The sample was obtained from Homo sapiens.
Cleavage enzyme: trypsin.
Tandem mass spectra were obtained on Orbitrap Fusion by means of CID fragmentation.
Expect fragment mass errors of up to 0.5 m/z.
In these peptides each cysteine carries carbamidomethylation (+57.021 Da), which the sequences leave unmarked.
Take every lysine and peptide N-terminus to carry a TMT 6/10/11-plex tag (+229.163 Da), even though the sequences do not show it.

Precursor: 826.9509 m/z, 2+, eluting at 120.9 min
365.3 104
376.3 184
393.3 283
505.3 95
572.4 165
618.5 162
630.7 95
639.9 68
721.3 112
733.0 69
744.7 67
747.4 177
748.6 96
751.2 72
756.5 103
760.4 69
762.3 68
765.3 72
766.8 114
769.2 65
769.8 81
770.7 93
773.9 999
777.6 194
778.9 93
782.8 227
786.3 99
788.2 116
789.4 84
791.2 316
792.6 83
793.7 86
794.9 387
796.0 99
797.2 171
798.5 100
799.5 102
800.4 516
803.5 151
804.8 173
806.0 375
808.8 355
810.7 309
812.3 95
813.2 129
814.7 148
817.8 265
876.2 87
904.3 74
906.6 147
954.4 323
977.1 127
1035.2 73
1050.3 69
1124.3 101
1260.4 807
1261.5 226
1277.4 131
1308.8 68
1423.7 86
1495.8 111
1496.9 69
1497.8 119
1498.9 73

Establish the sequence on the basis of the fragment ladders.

The precursor, m/z 826.9509 with charge state 2+, has neutral mass 1651.887 Da.

y ladder, starting at 19.018 for water plus a proton, read from the C-terminus:
y1 376.3: +357.3 = K(+229.16)
y2 505.3: +129.0 = E
y3 618.5: +113.2 = L/I
y4 747.4: +128.9 = E
y? 1260.4: +513.0 = a gap (could be K(+229.16) + R, in either order)
MH+ minus the last y ion: 392.5 = Y with the terminal +229.16

Reading from the N-terminal end, the b series starts at a proton (1.007):
b1 393.3: +392.3 = Y with the terminal +229.16
b? 777.6: +384.3 = an unassigned stretch
b? 906.6: +129.0 = E

Partial sequence: Y[gap 384.3]EELEK. Any L could be I.

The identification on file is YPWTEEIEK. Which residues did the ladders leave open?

- PWT: calculated 384.180, observed 384.3
The whole peptide comes to 1651.886 Da, against 1651.887 measured.

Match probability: 99%
Explained peaks:
1260.4  y8
393.3  b1
817.8  precursor-H2O++
1261.5  y8 13C
777.6  b4
376.3  y1
747.4  y4
618.5  y3
906.6  b5
365.3  a1
505.3  y2
760.4  b4-NH3